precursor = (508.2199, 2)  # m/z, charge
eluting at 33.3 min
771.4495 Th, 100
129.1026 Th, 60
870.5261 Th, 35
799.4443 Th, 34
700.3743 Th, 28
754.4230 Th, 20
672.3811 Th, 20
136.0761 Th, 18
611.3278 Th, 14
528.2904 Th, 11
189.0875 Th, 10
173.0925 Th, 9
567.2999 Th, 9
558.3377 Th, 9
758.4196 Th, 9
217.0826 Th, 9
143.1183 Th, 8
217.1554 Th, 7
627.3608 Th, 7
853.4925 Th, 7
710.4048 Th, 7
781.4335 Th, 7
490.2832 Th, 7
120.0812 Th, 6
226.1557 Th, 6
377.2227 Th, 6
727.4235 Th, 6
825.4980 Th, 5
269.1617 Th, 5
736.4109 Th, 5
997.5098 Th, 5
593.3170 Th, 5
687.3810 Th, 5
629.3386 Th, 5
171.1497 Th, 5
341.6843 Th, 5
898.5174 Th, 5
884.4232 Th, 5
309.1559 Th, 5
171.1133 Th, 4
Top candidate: SEAADSDAHL
Probability: 60%
Close rivals: -
Peak annotations: 269.16 [y2], 217.08 [b2], 189.09 [a2]

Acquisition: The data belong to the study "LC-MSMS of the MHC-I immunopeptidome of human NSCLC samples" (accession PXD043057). The sample originates from Homo sapiens. Conditions of this sample: material: lung tumor tissue; clinical group: non-small cell lung carcinoma; extract: MHC class I immunoprecipitation (W6/32), eluted peptides. Protease digestion: not performed. Data acquired on orbitrap.